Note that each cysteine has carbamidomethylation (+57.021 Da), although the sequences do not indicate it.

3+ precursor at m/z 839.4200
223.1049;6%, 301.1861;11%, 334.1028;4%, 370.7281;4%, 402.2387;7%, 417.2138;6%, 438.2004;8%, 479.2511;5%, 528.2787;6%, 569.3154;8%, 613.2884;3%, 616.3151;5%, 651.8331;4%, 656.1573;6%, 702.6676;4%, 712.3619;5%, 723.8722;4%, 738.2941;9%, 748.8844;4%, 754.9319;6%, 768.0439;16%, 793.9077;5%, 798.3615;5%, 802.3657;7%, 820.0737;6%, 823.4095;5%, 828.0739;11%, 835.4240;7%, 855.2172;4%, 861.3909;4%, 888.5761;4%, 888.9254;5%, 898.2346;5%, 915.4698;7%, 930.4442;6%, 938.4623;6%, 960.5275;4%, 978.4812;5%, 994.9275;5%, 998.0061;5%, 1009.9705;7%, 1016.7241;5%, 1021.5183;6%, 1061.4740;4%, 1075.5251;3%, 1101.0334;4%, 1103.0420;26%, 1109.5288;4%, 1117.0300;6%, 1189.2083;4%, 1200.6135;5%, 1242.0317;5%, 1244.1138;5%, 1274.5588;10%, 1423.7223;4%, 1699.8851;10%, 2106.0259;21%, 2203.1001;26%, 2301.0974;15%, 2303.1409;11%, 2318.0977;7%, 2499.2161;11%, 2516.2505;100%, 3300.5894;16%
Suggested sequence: AKNPWPNVDAHSGVLLQYYGMR
Posterior probability: 60%
Matched peaks: 930.4442 is y7, 1423.7223 is y12, 712.3619 is y12++, 2106.0259 is y18, 2203.1001 is y19, 793.9077 is b15++, 1699.8851 is b16, 1075.5251 is b10-H2O, 2516.2505 is precursor

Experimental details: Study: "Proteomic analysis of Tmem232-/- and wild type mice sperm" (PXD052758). The material is from Mus musculus. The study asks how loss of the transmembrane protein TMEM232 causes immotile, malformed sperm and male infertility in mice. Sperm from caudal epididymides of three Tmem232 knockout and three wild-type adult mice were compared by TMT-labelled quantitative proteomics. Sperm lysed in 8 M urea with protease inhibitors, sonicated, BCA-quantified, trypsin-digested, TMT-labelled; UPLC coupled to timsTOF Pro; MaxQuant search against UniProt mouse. Experimental condition: material: sperm from caudal epididymis; time: 8 weeks old; multiplexed genotypes: Tmem232 knockout and wild type. Proteins were proteolysed with trypsin. Measurements were performed with timsTOF Pro as the instrument. Note that fragments of known charge are reported as if singly charged.